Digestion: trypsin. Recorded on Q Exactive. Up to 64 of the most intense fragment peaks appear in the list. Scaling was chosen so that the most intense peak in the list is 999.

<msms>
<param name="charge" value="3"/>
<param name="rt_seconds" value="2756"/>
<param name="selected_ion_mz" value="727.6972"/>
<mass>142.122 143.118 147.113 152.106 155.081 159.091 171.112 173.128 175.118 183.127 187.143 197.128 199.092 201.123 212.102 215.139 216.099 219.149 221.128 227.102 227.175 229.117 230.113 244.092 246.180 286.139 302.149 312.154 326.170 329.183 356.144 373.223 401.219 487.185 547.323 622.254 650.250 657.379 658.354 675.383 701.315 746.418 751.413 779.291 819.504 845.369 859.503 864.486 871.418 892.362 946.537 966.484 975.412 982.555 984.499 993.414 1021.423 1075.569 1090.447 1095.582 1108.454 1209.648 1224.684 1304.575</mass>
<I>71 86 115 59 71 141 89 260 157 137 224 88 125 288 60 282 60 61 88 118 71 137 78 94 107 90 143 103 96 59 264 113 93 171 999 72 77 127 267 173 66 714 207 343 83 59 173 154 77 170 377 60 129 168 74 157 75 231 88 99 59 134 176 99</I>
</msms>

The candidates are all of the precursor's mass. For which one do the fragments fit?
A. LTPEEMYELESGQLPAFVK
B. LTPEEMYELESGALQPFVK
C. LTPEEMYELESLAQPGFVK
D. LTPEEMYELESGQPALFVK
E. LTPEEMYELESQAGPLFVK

C.

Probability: 0.99
Peak assignments:
y1	147.11
int. PG	155.08
int. SL-CO	173.13
a2	187.14
y3 2+	197.13
int. SL	201.12
b2	215.14
int. PE	227.10
y2	246.18
int. PGF	302.15
int. PEE	356.14
int. PGFV	401.22
int. PEEM	487.19
y5	547.32
int. PEEMY	650.25
y6-NH3	658.35
y6	675.38
b6	701.32
y7	746.42
int. PEEMYE	779.29
y8	859.50
y9	946.54
b8-H2O	975.41
b8	993.41
y10	1075.57
b11-H2O	1304.58